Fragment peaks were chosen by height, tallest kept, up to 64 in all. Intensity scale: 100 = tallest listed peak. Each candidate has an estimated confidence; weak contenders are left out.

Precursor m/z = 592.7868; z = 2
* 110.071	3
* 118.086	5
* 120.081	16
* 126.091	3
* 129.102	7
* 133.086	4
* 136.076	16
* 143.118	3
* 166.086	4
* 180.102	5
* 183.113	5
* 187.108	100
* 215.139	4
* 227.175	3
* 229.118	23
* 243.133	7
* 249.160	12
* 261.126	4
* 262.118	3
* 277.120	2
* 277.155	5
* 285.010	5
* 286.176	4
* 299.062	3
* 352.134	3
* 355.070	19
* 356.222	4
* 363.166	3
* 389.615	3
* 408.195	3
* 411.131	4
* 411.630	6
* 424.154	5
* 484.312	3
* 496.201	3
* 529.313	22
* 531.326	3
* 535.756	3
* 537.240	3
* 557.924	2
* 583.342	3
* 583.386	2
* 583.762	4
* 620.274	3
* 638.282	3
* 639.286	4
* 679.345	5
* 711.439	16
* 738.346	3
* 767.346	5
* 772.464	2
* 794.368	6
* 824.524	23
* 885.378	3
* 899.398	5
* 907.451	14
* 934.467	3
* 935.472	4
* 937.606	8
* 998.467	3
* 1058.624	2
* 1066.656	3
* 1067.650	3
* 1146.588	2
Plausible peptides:
* IM(+15.99)FETFNVPA (confident)
Modified residues: oxidation on M2
Theoretical neutral mass: 1183.5583 Da
Intensity explained: 34%
Backbone bonds with an ion: 6 of 9
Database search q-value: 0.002
Observed mass: 1183.559 Da
Residues whose order the peaks leave open: I1-M2, F6-N7, P9-A10
Annotated peaks: 187.108 y2, 120.081 imm. F, 899.398 b7, 424.154 int(M(+15.99)FE), 767.346 b6-H2O, 261.126 b2, 286.176 y3, 638.282 b5, 620.274 b5-H2O, 408.195 b3, 363.166 int(TFN), 998.467 b8, 934.467 b8-CH4SO, 537.240 b4
Likely interfering peptide: KLLEVQILEV/2 at m/z 592.37, with 118.086 y1, 484.312 b4, 583.386 b5, 711.439 b6, 824.524 b7, 937.606 b8, 1066.656 b9

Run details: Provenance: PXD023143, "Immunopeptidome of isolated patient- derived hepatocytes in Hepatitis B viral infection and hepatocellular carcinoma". The sample was prepared from Homo sapiens. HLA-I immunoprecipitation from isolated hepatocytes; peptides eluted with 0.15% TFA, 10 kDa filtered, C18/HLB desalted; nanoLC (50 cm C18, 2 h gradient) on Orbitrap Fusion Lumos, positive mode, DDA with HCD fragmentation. Conditions of this sample: extract: HLA-I bound peptides (immunoprecipitation). The peptides were not produced by a protease digestion step. The peptide ions were fragmented by HCD; the mass spectrometer was Orbitrap Fusion Lumos.